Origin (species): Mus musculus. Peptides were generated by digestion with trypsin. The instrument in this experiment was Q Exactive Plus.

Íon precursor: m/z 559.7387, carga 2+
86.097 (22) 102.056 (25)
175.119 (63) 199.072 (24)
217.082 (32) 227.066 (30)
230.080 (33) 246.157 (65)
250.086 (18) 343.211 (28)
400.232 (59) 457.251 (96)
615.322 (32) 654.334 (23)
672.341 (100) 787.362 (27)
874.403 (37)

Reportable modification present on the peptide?
No.

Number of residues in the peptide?
Number of residues: 12.

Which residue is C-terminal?
That is arginine (R).

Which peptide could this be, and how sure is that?
1) EDSDGGTGGPAR | almost certain, 99%

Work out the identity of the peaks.
a1 (102.056) | y1 (175.119) | a2 (217.082) | b2-18 (227.066) | y2 (246.157) | y3 (343.211) | y4 (400.232) | y5 (457.251) | y7 (615.322) | y8-18 (654.334) | y8 (672.341) | y9 (787.362) | y10 (874.403)

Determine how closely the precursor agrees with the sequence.
With a calculated m/z of 559.7391, the error comes to -0.7 ppm.

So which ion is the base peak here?
Ion y8 is the peak at m/z 672.341: the last 8 residues (GGTGGPAR), charge 1+.

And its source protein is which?
Tetratricopeptide repeat protein 9B (Ttc9b, Q9D6E4), residues 224 to 235.

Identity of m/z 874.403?
The annotation at m/z 874.403 is y10, which stands for the last 10 residues (SDGGTGGPAR), charge 1+.